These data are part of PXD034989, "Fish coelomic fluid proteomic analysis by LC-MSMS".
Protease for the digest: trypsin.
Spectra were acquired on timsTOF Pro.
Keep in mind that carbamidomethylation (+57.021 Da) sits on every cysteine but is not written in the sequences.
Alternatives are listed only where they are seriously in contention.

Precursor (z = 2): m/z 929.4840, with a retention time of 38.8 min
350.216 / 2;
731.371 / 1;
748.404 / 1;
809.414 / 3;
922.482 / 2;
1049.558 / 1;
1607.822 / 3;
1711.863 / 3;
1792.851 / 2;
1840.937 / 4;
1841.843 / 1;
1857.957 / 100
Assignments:
* 350.216 = b3
* 731.371 = b7-NH3
* 748.404 = b7
* 809.414 = y7
* 1049.558 = b10
* 1607.822 = y15
* 1711.863 = b16
* 1857.957 = prec
Sequence: HLVANNVAMVHEDAPLK 0.90
Modifications: none | Theoretical neutral mass: 1856.9567 Da | Mass error: -1.8 ppm | Backbone bonds with an ion: 5 of 16